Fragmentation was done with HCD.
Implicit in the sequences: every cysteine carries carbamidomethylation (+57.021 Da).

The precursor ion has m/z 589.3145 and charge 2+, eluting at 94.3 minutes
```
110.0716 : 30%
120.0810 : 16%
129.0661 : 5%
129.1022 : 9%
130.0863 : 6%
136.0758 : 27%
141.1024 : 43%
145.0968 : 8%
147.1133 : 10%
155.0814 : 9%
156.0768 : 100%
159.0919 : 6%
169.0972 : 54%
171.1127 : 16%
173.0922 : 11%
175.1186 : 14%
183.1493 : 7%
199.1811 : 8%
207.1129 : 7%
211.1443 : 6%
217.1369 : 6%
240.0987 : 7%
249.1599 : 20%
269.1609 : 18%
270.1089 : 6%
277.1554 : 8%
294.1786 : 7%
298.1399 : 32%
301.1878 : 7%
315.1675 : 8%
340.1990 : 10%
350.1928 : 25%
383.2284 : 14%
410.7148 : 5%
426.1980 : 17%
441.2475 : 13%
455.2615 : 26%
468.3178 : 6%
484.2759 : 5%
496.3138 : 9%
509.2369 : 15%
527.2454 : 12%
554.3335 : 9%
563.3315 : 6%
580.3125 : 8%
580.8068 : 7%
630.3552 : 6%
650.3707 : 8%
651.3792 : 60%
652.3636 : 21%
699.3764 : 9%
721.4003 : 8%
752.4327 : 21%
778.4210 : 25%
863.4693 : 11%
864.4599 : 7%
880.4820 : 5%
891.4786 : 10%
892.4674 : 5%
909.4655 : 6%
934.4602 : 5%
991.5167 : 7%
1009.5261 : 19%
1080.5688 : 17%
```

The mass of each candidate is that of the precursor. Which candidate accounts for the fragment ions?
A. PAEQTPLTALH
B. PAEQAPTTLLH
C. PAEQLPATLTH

A - PAEQTPLTALH.

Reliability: 99%
Marked peaks: imm H 110.0716, a2 141.1024, internal-TA-CO 145.0968, internal-TA-H2O 155.0814, y1 156.0768, b2 169.0972, internal-TA 173.0922, internal-PL-CO 183.1493, internal-PL 211.1443, y2 269.1609, b3 298.1399, y3 340.1990, internal-PLTA 383.2284, b4 426.1980, y4 441.2475, internal-PLTAL 496.3138, b5-H2O 509.2369, b5 527.2454, y5 554.3335, prec-H2O 2+ 580.3125, prec-NH3 2+ 580.8068, y6 651.3792, y7 752.4327, y8-NH3 863.4693, y8 880.4820, b9 909.4655, y9-H2O 991.5167, y9 1009.5261, y10 1080.5688